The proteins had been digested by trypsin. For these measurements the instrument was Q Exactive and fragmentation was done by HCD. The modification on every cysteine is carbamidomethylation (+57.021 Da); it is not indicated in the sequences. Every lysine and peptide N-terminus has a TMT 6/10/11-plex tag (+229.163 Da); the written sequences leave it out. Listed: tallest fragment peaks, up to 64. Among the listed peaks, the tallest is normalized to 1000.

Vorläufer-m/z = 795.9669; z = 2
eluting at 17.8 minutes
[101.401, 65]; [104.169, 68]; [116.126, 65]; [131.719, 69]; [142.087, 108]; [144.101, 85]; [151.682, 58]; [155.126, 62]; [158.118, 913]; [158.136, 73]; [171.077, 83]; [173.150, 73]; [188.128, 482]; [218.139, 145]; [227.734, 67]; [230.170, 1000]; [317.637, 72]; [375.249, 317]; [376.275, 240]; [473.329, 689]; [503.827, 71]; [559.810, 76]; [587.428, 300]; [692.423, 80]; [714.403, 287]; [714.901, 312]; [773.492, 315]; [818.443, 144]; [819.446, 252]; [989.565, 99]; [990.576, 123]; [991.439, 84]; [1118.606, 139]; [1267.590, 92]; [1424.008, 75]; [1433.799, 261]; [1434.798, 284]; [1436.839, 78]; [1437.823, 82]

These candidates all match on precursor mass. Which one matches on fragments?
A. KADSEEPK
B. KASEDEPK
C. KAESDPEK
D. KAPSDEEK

KADSEEPK (A). Matched b and y fragment ions: 8 for A, 6 for B, 3 for C and 2 for D.

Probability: 98%
Marked peaks:
| m/z | ion |
|---|---|
| 376.275 | y_1 |
| 473.329 | y_2 |
| 818.443 | y_5 |
| 587.428 | b_1 |
| 773.492 | b_3 |
| 989.565 | b_5 |
| 1118.606 | b_6 |
| 559.810 | b_6++ |
| 230.170 | cleaved tag |
| 990.576 | b_5 M+1 |